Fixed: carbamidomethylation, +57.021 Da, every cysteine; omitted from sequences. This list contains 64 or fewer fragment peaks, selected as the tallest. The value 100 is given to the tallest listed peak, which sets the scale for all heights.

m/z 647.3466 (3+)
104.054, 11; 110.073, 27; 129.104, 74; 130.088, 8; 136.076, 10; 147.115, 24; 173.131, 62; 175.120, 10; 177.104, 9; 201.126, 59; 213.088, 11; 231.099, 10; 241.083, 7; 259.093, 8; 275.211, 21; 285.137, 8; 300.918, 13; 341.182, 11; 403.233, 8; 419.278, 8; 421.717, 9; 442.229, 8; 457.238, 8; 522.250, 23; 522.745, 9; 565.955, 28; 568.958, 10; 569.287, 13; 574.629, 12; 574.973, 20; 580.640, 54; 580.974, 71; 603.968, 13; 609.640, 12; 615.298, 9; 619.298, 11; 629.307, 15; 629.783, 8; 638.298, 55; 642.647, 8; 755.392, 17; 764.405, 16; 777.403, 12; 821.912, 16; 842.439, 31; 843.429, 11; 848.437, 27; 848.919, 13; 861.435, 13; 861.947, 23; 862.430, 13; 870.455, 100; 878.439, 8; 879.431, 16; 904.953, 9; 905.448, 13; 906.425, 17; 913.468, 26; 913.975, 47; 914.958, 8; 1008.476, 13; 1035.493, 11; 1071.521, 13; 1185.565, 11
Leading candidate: ISPDKTLNGTASSTYEKK, confident, 99%
Chemical formula: C83H138N22O31; Theoretical neutral mass: 1938.9898 Da; Mass error: +14.5 ppm; Bonds covered: 11 of 17; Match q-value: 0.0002; Observed mass: 1939.018 Da; Residues whose order the peaks leave open: K5-L7, G9-T10, S13-E16
Fragment ions: y1-H2O at 129.104; y1-NH3 at 130.088; Imm-Y at 136.076; y1 at 147.115; a2 at 173.131; b2 at 201.126; PD internal at 213.088; y2 at 275.211; PDK internal at 341.182; y7^2 at 421.717; PDKT internal at 442.229; y8^2 at 457.238; y6 at 755.392; y14^2 at 764.405; y15^2 at 821.912; y7 at 842.439; y16-H2O^2 at 861.435; y16-NH3^2 at 861.947; y16^2 at 870.455; y17-H2O^2 at 904.953; y17-NH3^2 at 905.448; y8 at 913.468; y17^2 at 913.975; y10 at 1071.521; y11 at 1185.565

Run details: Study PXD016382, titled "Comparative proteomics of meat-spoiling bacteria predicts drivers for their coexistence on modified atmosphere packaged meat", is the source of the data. Digestion of the proteins employed trypsin. Fragmentation by HCD; spectra measured on Q Exactive HF-X.